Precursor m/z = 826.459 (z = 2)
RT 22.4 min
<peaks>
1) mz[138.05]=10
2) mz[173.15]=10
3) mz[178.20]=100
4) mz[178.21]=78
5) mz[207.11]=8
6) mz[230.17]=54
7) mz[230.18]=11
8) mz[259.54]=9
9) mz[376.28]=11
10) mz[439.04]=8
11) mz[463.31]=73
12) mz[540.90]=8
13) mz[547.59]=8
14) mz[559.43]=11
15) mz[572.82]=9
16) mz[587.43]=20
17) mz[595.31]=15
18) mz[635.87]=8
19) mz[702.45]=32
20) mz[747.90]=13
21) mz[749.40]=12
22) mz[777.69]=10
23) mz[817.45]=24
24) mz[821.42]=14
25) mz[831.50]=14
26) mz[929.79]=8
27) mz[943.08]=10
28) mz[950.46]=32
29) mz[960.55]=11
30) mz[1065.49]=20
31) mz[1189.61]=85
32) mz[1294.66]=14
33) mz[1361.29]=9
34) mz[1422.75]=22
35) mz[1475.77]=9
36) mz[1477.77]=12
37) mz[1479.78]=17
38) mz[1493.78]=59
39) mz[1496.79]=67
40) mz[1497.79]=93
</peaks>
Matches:
* [TMT6plex]-K[TMT6plex]DEENDSK[TMT6plex] (confidence 99%)
Molecular formula: C61[13C]12H121N14[15N]3O25; Share of listed intensity explained: 40%; Cleavages seen: 6 of 7; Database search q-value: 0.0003; From protein: Cytoplasmic dynein 1 intermediate chain 2 (Dync1i2, O88487); Protein's organism: Mus musculus; Measured neutral mass: 1650.903 Da; Order not shown by the fragments: N5-D6
Peak assignments:
intact tag 230.17
y1 376.28
y2 463.31
a1 559.43
b1 587.43
b6²⁺ 595.31
b2 702.45
precursor-H2O²⁺ 817.45
y5 821.42
b3 831.50
y6 950.46
b4 960.55
y7 1065.49
b6 1189.61

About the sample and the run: Origin (species): Mus musculus. Conditions of this sample: run type: fraction series; material: liver; genotype: Hlcs floxed; time: 24 h fasted; tmt mix: eGFP-injected control and iCre-injected Hlcs liver knockout; fraction: 16. Proteins were subjected to digestion with trypsin. Acquired on Orbitrap Fusion Lumos with HCD.